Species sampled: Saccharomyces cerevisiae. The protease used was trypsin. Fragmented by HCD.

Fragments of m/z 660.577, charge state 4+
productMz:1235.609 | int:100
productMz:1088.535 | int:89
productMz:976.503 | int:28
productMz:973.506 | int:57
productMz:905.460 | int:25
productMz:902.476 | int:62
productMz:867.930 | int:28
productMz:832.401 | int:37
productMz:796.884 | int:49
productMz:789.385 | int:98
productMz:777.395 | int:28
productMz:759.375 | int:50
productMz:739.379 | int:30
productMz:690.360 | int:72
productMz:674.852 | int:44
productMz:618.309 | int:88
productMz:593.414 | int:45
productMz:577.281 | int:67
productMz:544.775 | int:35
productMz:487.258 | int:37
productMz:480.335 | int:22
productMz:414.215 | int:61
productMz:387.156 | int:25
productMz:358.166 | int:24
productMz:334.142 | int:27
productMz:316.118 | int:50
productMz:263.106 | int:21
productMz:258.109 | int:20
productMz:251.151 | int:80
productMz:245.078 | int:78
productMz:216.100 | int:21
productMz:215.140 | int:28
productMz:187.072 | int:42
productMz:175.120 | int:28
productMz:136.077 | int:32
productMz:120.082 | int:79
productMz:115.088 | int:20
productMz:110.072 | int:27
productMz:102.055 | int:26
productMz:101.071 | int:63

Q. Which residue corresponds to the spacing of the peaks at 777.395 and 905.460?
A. The spacing comes out at 128.065. That corresponds to glutamine (Q), residue mass 128.059.

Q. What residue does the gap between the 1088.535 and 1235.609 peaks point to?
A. Peak-to-peak difference 147.074; matches phenylalanine (F), residue mass 147.068.

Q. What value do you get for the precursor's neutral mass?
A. 2638.279 Da, from (m/z − 1.00728) × 4.

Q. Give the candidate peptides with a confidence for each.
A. LHYYLSQAADEIFDALENENKR
Probability correct: 99%

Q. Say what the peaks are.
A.
| m/z | ion |
|---|---|
| 1235.609 | y10 |
| 789.385 | y6 |
| 1088.535 | y9 |
| 618.309 | y10^2 |
| 251.151 | b2 |
| 120.082 | imm. F |
| 245.078 | int(DE) |
| 690.360 | b5 |
| 577.281 | b4 |
| 101.071 | imm. Q |
| 902.476 | y7 |
| 414.215 | b3 |
| 973.506 | y8 |
| 759.375 | b6-18 |
| 316.118 | int(ADE) |
| 796.884 | y13^2 |
| 674.852 | y11^2 |
| 187.072 | int(AD) |
| 832.401 | y14^2 |
| 487.258 | y8^2 |
| 544.775 | y9^2 |
| 136.077 | imm. Y |
| 739.379 | y12^2 |
| 976.503 | b8 |
| 175.120 | y1 |
| 777.395 | b6 |
| 867.930 | y15^2 |
| 334.142 | int(FDA) |
| 110.072 | imm. H |
| 102.055 | imm. E |
| 387.156 | int(AADE) |
| 905.460 | b7 |
| 358.166 | int(DEI) |
| 216.100 | int(SQ) |
| 263.106 | int(FD) |
| 258.109 | int(AAD) |

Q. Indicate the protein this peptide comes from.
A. Carnitine O-acetyltransferase, mitochondrial (CAT2, P32796), residues 645 to 666.

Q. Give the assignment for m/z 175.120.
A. The ion y1 accounts for m/z 175.120: the last residue (R), charge 1+.

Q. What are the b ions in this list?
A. b2, b3, b4, b5, b6, b7 and b8.

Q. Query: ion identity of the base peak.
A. m/z 1235.609 represents y10, namely the last 10 residues (FDALENENKR), charge 1+.